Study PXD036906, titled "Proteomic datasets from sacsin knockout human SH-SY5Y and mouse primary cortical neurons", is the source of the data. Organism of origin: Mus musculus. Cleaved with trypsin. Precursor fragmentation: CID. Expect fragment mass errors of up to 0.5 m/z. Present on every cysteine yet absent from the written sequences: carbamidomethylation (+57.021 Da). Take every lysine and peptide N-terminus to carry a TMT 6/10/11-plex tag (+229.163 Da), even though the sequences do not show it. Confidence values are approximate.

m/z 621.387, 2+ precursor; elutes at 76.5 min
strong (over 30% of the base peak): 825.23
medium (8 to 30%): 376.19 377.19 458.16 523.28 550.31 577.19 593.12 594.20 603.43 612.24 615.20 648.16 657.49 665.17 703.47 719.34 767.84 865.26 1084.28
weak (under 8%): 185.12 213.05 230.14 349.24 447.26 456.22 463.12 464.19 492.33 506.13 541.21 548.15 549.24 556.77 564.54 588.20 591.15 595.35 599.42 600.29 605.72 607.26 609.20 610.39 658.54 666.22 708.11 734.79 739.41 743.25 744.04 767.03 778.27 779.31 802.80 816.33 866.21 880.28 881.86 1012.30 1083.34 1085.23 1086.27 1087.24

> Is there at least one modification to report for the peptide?
Nope.

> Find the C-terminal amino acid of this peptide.
Lysine, symbol K.

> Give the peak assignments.
y1 at 376.19; b2 at 464.19; y2-NH3 at 506.13; y2 at 523.28; b3 at 577.19; prec-H2O^2 at 612.24; b4 at 648.16; y4 at 665.17; y4 13C at 666.22; b5 at 719.34; y5 at 778.27; y6 at 865.26

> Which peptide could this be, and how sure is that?
- FSLAAFK 0.99

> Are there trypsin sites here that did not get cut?
No.

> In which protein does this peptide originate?
Threonine aspartase 1 (Tasp1, Q8R1G1), residues 191 to 197.

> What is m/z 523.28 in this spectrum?
m/z: 523.28 | Ion: y2 | Description: the last 2 residues (FK), charge 1+

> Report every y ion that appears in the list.
y1, y2, y4, y5 and y6.